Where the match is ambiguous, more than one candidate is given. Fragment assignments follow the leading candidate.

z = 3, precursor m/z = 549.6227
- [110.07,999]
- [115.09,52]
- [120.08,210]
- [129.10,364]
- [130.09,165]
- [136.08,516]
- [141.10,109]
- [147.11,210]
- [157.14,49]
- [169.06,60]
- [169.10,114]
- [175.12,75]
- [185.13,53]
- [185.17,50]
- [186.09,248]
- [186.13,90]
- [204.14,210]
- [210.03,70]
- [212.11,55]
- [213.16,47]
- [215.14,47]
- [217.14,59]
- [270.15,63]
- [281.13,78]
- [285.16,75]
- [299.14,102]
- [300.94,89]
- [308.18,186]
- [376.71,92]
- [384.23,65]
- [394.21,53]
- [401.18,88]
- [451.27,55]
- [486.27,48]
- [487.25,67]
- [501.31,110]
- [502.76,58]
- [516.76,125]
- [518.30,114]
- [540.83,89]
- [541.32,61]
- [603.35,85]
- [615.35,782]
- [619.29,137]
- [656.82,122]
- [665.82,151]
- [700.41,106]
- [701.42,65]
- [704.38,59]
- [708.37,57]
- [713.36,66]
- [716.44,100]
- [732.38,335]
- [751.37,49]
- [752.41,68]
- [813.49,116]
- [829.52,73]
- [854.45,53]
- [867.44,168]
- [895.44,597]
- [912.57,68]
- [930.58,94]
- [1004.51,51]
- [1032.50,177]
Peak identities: 147.11 -> y1 +K; 204.14 -> y2 +G; 518.30 -> y6; 615.35 -> y7 +P; 308.18 -> y7^2; 752.41 -> y8 +H; 376.71 -> y8^2; 401.18 -> b3 +RED; 619.29 -> b5 +FA; 732.38 -> b6 +L; 895.44 -> b7 +Y; 1032.50 -> b8 +H; 516.76 -> b8^2; 665.82 -> b12^2; 129.10 -> y1-H2O; 130.09 -> y1-NH3; 186.13 -> y2-H2O; 656.82 -> b12-H2O^2; 713.36 -> b13-H2O^2; 704.38 -> a6; 867.44 -> a7; 1004.51 -> a8; 157.14 -> internal-AL-CO; 185.13 -> internal-AL; 212.11 -> internal-PGG; 299.14 -> internal-PGGS; 110.07 -> imm. H; 120.08 -> imm. F; 136.08 -> imm. Y
Peptide candidates:
1. REDFALYHPGGSIGK (very strong)
Molecular formula: C74H111N21O22
Explained intensity: 70%
Cleavages seen: 9 of 14
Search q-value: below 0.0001
Taxon: Leuconostoc gelidum
Precursor neutral mass: 1645.846 Da
Order taken from the database: R1-D3, F4-A5, G10-S12

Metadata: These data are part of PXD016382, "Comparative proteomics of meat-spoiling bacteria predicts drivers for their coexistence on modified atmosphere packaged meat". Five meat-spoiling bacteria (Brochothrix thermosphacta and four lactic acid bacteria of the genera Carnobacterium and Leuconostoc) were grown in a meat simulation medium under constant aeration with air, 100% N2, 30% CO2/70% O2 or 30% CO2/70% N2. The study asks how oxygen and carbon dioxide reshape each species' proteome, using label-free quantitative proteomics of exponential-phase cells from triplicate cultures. Conditions of this sample: material: bacterial cells; medium: meat simulation medium; time: exponential growth phase. Proteins were cut into peptides with trypsin. Fragmentation was carried out by HCD, with Q Exactive HF-X as the instrument.